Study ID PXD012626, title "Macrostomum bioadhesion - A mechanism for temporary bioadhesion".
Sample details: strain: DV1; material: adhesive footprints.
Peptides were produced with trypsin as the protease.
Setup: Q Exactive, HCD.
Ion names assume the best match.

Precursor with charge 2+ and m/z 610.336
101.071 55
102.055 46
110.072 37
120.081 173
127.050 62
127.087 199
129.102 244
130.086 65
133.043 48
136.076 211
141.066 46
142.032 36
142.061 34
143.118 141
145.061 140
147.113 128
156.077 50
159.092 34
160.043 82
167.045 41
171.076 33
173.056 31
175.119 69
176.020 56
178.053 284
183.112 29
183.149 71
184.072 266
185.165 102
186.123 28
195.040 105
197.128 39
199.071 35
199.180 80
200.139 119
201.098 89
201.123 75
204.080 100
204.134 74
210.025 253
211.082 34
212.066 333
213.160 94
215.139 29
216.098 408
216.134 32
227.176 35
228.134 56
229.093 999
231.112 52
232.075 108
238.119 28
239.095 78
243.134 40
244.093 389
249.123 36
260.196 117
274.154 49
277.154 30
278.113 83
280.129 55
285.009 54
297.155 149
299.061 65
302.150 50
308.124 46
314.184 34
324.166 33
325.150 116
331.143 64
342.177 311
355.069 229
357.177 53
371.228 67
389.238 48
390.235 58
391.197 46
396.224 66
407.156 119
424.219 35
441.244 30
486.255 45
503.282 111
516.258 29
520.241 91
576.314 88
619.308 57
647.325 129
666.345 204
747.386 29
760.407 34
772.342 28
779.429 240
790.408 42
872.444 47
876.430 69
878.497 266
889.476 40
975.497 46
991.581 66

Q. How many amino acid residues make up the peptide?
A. Peptide length = 10 residues.

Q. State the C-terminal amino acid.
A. That is lysine (K).

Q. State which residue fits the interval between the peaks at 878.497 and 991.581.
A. The gap comes to 113.084. The residue that fits is leucine or isoleucine (L/I), residue mass 113.084.

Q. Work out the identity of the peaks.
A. 147.113 = y1 +K, 260.196 = y2 +L, 389.238 = y3 +E, 503.282 = y4 +N, 666.345 = y5 +Y, 779.429 = y6 +I, 878.497 = y7 +V, 991.581 = y8 +I, 229.093 = b2 +NN, 342.177 = b3 +I, 441.244 = b4 +V, 129.102 = y1-H2O, 130.086 = y1-NH3, 371.228 = y3-H2O, 486.255 = y4-NH3, 211.082 = b2-H2O, 212.066 = b2-NH3, 324.166 = b3-H2O, 325.150 = b3-NH3, 424.219 = b4-NH3, 201.098 = a2, 314.184 = a3, 357.177 = int NEL, 391.197 = int IYN, 407.156 = int YNE, 520.241 = int IYNE, 102.055 = E immonium, 136.076 = Y immonium

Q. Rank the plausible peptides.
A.
1) NNIVIYNELK (very high, 99%)

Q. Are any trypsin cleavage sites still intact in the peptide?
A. No site was missed.